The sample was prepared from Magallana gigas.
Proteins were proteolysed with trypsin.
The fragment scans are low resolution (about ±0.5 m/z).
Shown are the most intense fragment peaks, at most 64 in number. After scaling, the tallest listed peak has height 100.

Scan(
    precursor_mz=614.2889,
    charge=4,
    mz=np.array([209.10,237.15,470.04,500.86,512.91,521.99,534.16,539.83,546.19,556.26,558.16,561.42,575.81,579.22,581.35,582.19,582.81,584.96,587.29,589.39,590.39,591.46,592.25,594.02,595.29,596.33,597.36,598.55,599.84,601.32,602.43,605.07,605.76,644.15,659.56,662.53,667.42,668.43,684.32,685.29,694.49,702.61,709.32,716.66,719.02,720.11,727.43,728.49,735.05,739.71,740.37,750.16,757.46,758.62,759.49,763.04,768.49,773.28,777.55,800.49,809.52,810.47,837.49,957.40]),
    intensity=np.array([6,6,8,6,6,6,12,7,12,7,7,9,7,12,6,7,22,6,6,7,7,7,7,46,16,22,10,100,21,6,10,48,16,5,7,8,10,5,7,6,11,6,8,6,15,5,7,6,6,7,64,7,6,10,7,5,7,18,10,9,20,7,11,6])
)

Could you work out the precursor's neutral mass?
2453.126 Da, i.e. (m/z − 1.00728) × 4.

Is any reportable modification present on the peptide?
Yes. What should be reported: oxidation on M14 and oxidation on M18.

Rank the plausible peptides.
HVLEDDKTETEVQM[Oxidation]VQHM[Oxidation]PR
Match probability: 0.99
Other candidates: none

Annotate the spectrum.
209.10 a2+, 237.15 b2+, 470.04 b8++, 534.16 b9++ or y13-H2O+++, 556.26 y4+, 579.22 y9++, 582.81 y14+++, 594.02 b5+, 667.42 y5-NH3+, 668.43 y5-NH3+ isotope, 684.32 y5+, 694.49 y11++, 709.32 b6+, 740.37 y18+++, 763.04 b13++, 773.28 y19+++, 800.49 y13-H2O++, 809.52 y13++, 837.49 b7+